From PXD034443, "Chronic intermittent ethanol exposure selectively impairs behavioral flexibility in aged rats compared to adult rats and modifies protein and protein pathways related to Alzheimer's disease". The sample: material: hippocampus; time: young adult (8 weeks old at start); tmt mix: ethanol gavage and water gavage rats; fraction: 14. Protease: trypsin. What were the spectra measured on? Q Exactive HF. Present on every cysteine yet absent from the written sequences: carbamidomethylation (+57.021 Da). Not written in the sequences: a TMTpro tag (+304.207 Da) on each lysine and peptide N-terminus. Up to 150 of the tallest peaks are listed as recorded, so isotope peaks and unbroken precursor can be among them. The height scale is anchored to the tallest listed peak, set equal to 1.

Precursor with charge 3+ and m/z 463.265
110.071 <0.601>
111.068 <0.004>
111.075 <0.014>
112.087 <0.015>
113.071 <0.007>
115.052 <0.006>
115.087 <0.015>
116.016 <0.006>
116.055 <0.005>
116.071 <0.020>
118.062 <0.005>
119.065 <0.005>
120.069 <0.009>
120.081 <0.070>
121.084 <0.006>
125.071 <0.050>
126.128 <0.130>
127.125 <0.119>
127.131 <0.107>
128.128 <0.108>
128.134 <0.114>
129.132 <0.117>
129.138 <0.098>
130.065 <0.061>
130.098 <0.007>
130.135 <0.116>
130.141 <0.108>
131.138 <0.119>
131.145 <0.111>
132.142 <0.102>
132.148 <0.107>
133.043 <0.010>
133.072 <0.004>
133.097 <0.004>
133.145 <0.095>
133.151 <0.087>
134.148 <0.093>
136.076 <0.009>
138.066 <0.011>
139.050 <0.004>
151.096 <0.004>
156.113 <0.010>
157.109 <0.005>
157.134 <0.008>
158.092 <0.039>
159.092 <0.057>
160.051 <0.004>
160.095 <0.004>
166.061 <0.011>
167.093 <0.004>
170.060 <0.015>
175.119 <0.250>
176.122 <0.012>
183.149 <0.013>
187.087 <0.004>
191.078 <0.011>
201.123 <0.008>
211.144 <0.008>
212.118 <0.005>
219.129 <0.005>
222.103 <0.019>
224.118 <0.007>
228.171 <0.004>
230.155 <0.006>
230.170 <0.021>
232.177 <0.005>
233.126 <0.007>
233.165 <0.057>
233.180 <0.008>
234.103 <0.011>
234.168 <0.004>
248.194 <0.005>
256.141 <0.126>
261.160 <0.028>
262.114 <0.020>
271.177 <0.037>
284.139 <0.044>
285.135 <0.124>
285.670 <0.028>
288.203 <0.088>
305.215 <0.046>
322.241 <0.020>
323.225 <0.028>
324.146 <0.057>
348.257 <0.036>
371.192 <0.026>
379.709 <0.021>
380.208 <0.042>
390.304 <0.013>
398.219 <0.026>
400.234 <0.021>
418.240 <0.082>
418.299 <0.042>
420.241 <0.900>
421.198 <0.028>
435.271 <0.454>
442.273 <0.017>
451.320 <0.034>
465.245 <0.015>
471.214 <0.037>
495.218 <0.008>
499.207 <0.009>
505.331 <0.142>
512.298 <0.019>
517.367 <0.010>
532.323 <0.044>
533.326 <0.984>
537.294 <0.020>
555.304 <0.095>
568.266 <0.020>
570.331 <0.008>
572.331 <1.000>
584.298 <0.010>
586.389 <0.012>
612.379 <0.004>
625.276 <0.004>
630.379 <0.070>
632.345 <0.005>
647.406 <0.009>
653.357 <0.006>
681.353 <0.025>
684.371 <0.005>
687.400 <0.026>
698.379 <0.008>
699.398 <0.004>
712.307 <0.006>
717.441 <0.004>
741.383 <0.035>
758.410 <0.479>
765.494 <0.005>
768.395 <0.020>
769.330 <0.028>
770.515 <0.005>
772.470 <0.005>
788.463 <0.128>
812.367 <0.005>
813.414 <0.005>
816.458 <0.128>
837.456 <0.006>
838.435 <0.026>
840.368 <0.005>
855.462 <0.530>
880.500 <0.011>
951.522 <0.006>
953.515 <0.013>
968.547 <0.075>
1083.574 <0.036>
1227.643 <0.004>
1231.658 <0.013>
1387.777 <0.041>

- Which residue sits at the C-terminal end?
  R, that is, arginine.

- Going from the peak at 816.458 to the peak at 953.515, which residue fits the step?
  Subtraction gives 137.057, which matches the residue mass of histidine (H) (137.059).

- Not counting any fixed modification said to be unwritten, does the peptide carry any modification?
  No, nothing to report.

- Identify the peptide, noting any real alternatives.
  DLPWHFLR [0.99]

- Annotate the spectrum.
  {"572.331": "y4", "533.326": "b2", "420.241": "b1", "110.071": "imm. H", "855.462": "y6", "758.410": "y5", "435.271": "y3", "175.119": "y1", "505.331": "a2", "126.128": "reporter ion", "816.458": "b4", "788.463": "a4", "285.135": "int HF", "131.138": "reporter ion", "127.125": "reporter ion", "129.132": "reporter ion", "130.135": "reporter ion", "128.134": "reporter ion", "131.145": "reporter ion", "130.141": "reporter ion", "128.128": "reporter ion", "132.148": "reporter ion", "127.131": "reporter ion", "132.142": "reporter ion", "129.138": "reporter ion", "555.304": "y4-NH3", "133.145": "reporter ion", "134.148": "reporter ion", "288.203": "y2", "133.151": "reporter ion", "418.240": "y3-NH3", "968.547": "y7", "630.379": "b3", "120.081": "imm. F", "159.092": "imm. W", "233.165": "int FL-CO", "324.146": "int WH", "305.215": "whole tag", "284.139": "int PW", "1387.777": "p", "158.092": "y1-NH3", "471.214": "int WHF", "271.177": "y2-NH3", "741.383": "y5-NH3", "421.198": "int PWH", "261.160": "int FL", "371.192": "y5-NH3^2+", "838.435": "y6-NH3", "398.219": "int HFL", "681.353": "int PWHFL", "379.709": "y5^2+", "568.266": "int PWHF", "112.087": "imm. R-NH3", "111.075": "imm. H isotope", "183.149": "int LP-CO", "953.515": "b5", "176.122": "y1 isotope", "584.298": "int WHFL", "211.144": "int LP", "121.084": "imm. F isotope", "951.522": "y7-NH3", "157.109": "y1-H2O", "234.168": "int FL-CO isotope", "160.095": "imm. W isotope"}